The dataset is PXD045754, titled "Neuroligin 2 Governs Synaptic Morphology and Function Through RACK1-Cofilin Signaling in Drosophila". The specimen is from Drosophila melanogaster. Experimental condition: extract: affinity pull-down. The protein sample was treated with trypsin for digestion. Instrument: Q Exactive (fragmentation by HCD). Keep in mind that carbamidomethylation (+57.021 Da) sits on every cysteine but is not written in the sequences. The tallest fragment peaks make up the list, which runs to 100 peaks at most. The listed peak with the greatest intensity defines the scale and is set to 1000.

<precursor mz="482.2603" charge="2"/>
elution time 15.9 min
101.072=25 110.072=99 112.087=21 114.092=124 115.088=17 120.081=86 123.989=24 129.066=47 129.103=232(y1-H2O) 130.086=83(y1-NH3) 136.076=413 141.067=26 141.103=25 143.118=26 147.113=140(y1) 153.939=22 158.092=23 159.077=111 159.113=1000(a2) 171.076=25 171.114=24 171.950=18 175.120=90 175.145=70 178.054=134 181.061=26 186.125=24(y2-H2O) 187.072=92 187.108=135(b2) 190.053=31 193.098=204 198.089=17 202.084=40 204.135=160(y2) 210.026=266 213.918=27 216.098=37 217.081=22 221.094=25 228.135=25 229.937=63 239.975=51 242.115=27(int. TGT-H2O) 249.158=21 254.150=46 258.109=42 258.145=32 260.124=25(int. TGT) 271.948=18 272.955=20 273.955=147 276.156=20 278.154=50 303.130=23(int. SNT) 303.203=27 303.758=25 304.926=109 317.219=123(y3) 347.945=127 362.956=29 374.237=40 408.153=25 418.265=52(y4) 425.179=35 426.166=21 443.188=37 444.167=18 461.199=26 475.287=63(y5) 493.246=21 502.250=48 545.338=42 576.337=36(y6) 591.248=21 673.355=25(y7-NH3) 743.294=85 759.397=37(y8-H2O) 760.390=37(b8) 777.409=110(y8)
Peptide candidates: {"SVSNTGTLGK": "99%"}
PTMs: none | Calculated monoisotopic mass: 962.5033 Da | Bonds covered: 7 of 9 | Taxon: Drosophila melanogaster | Neutral mass: 962.506 Da